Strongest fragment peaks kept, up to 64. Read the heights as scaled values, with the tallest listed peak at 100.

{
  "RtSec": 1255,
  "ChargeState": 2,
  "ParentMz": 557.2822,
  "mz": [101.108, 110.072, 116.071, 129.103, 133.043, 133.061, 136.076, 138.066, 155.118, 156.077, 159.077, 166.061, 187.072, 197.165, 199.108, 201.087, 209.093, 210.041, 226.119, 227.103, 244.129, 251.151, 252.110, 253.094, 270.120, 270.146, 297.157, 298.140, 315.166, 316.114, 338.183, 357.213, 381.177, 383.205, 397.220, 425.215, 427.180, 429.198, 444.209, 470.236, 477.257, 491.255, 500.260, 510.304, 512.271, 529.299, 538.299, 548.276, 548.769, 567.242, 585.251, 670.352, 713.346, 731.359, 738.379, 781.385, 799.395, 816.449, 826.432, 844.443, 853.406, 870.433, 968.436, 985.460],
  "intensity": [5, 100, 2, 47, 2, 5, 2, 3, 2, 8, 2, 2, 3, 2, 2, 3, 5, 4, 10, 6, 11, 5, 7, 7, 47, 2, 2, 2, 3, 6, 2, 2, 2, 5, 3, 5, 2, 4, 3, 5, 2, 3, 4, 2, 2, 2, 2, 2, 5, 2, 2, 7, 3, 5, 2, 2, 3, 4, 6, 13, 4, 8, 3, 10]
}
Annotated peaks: a1 = 101.108, immonium H = 110.072, y1 = 133.061, int. DA-28 = 159.077, int. DA = 187.072, int. AE = 201.087, b2-18 = 226.119, b2-17 = 227.103, b2 = 244.129, int. LH = 251.151, y2-18 = 252.110, y2-17 = 253.094, y2 = 270.120, b5-18^2 = 270.146, b3-18 = 297.157, b3-17 = 298.140, b3 = 315.166, int. DAE = 316.114, int. SLH = 338.183, y3 = 383.205, int. SSLH = 425.215, b4-17 = 427.180, int. DAEL = 429.198, b4 = 444.209, y4 = 470.236, b9^2 = 491.255, p-18^2 = 548.276, p-17^2 = 548.769, y6 = 670.352, b7-18 = 713.346, b7 = 731.359, y7-18 = 781.385, y7 = 799.395, a8 = 816.449, b8-18 = 826.432, b8 = 844.443, y8-17 = 853.406, y8 = 870.433, y9-17 = 968.436, y9 = 985.460
Peptide call: KDAELSSLHN - high, 99%
Modifications: none
Error: +3.3 ppm
Intensity explained: 75%
Residues the ladder does not order: L5-S6

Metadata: Derived from Macrostomum lignano. The sample: strain: DV1; material: tail tissue; extract: deglycosylated. Digestion protease: Lys-N. Acquisition details: instrument Q Exactive, fragmentation HCD.